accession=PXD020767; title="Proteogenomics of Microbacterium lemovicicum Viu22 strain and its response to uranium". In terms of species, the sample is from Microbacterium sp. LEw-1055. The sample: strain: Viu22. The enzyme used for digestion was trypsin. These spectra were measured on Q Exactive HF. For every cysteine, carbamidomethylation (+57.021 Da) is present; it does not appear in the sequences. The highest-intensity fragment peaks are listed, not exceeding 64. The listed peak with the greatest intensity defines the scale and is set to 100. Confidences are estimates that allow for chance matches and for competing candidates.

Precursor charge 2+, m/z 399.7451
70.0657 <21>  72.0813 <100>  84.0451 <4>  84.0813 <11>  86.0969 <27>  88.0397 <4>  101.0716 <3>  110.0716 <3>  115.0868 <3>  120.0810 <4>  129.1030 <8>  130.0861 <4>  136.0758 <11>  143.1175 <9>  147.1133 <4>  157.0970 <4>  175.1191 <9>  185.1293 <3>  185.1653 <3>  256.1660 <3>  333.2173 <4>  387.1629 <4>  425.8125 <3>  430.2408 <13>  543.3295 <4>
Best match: VGVLGPTR, good, 95%
Modifications: none | Chemical formula: C35H63N11O10 | Precursor mass error: -0.4 ppm | Matched intensity: 71% | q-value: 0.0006 | Neutral mass: 797.476 Da
Annotated peaks: 175.1191 y1, 430.2408 y4, 543.3295 y5, 157.0970 b2, 256.1660 b3, 129.1030 a2, 70.0657 P immonium, 72.0813 V immonium, 86.0969 L/I immonium